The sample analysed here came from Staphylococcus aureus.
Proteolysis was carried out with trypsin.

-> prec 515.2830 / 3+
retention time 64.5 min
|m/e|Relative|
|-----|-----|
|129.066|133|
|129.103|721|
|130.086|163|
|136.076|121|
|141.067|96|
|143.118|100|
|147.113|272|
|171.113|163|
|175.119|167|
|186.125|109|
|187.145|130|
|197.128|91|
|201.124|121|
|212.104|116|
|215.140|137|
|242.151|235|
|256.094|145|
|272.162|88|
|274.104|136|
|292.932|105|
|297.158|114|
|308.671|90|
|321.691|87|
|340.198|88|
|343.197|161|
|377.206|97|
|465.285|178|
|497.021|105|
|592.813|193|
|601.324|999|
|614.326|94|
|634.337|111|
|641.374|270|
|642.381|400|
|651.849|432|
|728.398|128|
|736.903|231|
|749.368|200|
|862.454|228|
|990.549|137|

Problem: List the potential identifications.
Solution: AGLTPNKLDEKTEK [high, 99%]

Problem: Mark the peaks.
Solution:
mz,ion
147.113,y1
377.206,y3
634.337,y5
749.368,y6
862.454,y7
990.549,y8
601.324,y10++
651.849,y11++
736.903,y13++
129.066,b2
242.151,b3
343.197,b4
129.103,y1-H2O
130.086,y1-NH3
308.671,y5-H2O++
592.813,y10-NH3++
728.398,y13-NH3++
143.118,int(GL-CO)
171.113,int(GL)
187.145,int(LT-CO)
197.128,int(LT-H2O)
212.104,int(PN)
215.140,int(LT)
272.162,int(GLT)
340.198,int(PNK)

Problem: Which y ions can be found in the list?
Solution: y1, y3, y5, y6, y7, y8, y10, y11 and y13.

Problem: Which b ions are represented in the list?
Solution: b2, b3 and b4.